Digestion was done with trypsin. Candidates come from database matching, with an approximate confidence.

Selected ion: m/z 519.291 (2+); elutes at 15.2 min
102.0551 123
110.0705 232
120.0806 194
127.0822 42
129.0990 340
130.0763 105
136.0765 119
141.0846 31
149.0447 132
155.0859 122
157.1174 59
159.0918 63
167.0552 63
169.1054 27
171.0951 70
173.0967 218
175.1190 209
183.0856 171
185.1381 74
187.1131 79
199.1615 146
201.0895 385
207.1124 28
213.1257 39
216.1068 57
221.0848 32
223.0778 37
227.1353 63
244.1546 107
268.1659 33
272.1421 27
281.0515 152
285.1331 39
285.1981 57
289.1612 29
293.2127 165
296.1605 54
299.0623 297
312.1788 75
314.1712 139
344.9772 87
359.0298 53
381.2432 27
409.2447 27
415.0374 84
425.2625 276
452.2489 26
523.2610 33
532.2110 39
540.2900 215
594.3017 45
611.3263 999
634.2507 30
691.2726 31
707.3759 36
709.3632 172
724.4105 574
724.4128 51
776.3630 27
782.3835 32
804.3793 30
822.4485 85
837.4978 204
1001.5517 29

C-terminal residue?
Residue: arginine (R).

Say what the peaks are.
611.3263 = y5, 724.4105 = y6, 201.0895 = b2, 425.2625 = y3, 110.0705 = immonium H, 540.2900 = y4, 175.1190 = y1, 837.4978 = y7, 314.1712 = b3, 102.0551 = a1, 312.1788 = y2, 296.1605 = b3-H2O, 594.3017 = y5-NH3, 523.2610 = y4-NH3, 409.2447 = b4-H2O

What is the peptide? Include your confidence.
EALIADIHR [very high, 99%]

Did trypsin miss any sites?
Missed cleavages: none.

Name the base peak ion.
The annotation at m/z 611.3263 is y5, which stands for the last 5 residues (ADIHR), charge 1+.

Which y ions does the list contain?
y1, y2, y3, y4, y5, y6 and y7.